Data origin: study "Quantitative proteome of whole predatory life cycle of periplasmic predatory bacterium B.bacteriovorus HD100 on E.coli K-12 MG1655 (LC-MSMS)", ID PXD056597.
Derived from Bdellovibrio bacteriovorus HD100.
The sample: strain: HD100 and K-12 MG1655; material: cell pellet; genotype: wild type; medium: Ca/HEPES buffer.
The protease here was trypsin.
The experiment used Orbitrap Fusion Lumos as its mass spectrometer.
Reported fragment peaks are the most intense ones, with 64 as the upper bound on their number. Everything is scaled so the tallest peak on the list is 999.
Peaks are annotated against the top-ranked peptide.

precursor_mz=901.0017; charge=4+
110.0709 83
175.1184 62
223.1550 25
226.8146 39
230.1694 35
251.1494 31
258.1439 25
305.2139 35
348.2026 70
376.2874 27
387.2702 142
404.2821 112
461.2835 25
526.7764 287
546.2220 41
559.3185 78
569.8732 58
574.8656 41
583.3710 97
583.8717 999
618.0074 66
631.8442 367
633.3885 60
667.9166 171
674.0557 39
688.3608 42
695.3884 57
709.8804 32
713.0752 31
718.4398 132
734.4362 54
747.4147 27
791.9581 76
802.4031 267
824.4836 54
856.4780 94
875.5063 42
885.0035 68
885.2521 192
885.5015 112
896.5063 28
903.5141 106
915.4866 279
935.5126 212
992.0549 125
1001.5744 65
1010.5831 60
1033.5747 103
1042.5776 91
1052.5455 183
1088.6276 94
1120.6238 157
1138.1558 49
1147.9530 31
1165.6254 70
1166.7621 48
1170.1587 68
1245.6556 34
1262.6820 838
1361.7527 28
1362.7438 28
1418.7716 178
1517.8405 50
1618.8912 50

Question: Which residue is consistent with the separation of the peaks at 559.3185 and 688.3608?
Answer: For a gap of 129.0423, the match is glutamate (E), with residue mass 129.0426.

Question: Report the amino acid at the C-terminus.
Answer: R, that is, arginine.

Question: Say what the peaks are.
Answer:
| m/z | ion |
|---|---|
| 175.1184 | y1 +R |
| 387.2702 | y3 +VL |
| 559.3185 | y5 +GD |
| 688.3608 | y6 +E |
| 802.4031 | y7 +N |
| 915.4866 | y8 +I |
| 1052.5455 | y9 +H |
| 526.7764 | y9 2+ |
| 1165.6254 | y10 +L |
| 1262.6820 | y11 +P |
| 631.8442 | y11 2+ |
| 1361.7527 | y12 +V |
| 1418.7716 | y13 +G |
| 1517.8405 | y14 +V |
| 1618.8912 | y15 +T |
| 404.2821 | b1 +(tmtpro)-V |
| 633.3885 | b4 +TGA |
| 734.4362 | b5 +T |
| 583.8717 | b6 2+ +K(tmtpro) |
| 667.9166 | b8 2+ +PA |
| 718.4398 | b9 2+ +T |
| 791.9581 | b10 2+ +M(ox) |
| 856.4780 | b11 2+ +E |
| 935.5126 | b13 2+ +TG |
| 992.0549 | b14 2+ +L |
| 1042.5776 | b15 2+ +T |
| 1120.6238 | b17 2+ +VG |
| 1170.1587 | b18 2+ +V |
| 1245.6556 | y11-NH3 |
| 574.8656 | b6-H2O 2+ |
| 1033.5747 | b15-H2O 2+ |
| 376.2874 | a1 |
| 885.0035 | p-CH4SO 4+ |
| 896.5063 | p-H2O 4+ |
| 223.1550 | int(LH-CO) |
| 251.1494 | int(LH) |
| 258.1439 | int(TVG) |
| 348.2026 | int(PLH) |
| 461.2835 | int(PLHI) |
| 546.2220 | int(PATM(ox)E) |
| 110.0709 | Imm-H |
| 305.2139 | cleaved tag |
| 885.2521 | p-CH4SO 4+ iso1 |
| 885.5015 | p-CH4SO 4+ iso2 |

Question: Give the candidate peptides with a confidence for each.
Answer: (tmtpro)-VTGATK(tmtpro)PATM(ox)ETGLTVGVPLHINEGDVLR (0.99)

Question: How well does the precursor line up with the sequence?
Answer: A theoretical m/z of 901.0033 puts the error at -1.8 ppm.

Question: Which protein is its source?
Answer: Elongation factor P (efp, Q6MKB4), residues 145 to 173.

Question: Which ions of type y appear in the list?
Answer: y1, y3, y5, y6, y7, y8, y9, y10, y11, y12, y13, y14 and y15.

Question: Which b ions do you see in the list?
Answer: b1, b4, b5, b6, b8, b9, b10, b11, b13, b14, b15, b17 and b18.